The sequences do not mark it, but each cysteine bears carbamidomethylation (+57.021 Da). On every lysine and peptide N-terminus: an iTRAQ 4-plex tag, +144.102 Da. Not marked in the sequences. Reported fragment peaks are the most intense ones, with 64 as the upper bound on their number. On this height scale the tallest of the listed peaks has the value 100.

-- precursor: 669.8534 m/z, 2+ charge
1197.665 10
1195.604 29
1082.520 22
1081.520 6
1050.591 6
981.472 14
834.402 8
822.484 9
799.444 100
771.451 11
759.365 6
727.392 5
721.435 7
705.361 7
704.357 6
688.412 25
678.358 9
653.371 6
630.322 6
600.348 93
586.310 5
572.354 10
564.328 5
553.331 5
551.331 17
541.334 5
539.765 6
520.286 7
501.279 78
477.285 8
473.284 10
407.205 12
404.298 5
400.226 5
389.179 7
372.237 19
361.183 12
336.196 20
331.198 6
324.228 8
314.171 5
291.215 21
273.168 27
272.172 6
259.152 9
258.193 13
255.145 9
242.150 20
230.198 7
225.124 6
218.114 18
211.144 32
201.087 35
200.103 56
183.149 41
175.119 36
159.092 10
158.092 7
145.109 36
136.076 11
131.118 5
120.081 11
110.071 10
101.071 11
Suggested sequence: LTFETLEGER [fairly confident]
Mods: only the fixed ones
Share of listed intensity explained: 12%
Cleavages seen: 4 of 9
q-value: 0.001
Organism: Mus musculus
Order not fixed by the main ion series: T2-E4, T5-E7, G8-E9
Matched peaks:
- immonium F, 120.081
- intact tag, 145.109
- y1-NH3, 158.092
- y1, 175.119
- a1, 230.198
- b1, 258.193
- y3, 361.183
- y6, 704.357
- y9, 1081.520

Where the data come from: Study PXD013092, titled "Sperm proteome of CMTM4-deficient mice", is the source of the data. In terms of species, the sample is from Mus musculus. Conditions of this sample: material: sperm; itraq mix: Cmtm4 knockout and wild type. Protease: trypsin. For these measurements the instrument was Q Exactive.